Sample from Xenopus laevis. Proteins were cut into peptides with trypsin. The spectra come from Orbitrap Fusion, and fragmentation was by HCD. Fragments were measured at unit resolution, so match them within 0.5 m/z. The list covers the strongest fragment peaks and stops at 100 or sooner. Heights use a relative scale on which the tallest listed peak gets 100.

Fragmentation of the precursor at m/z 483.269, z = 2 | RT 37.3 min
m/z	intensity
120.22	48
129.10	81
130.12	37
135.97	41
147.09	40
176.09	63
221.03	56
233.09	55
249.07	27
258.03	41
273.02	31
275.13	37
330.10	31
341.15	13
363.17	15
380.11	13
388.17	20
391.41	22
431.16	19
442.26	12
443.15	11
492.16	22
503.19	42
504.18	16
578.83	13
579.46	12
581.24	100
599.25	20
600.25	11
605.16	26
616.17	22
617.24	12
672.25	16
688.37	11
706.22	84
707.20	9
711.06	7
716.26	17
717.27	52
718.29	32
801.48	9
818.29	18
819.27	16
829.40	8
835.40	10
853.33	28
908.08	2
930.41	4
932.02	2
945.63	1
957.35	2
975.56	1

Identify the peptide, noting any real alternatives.
FTTIDIQK
Confidence in the match: 99%

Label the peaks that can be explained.
129.10 y(1)-H2O | 147.09 y(1) | 221.03 a(2) | 249.07 b(2) | 258.03 y(2)-NH3 | 275.13 y(2) | 388.17 y(3) | 503.19 y(4) | 504.18 y(4) 13C | 599.25 y(5)-NH3 | 616.17 y(5) | 617.24 y(5) 13C | 717.27 y(6) | 818.29 y(7)

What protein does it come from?
DNA mismatch repair protein (msh2.L, A0A1L8G6D6), residues 538 to 545 (not unique: other genes encoding it, 2).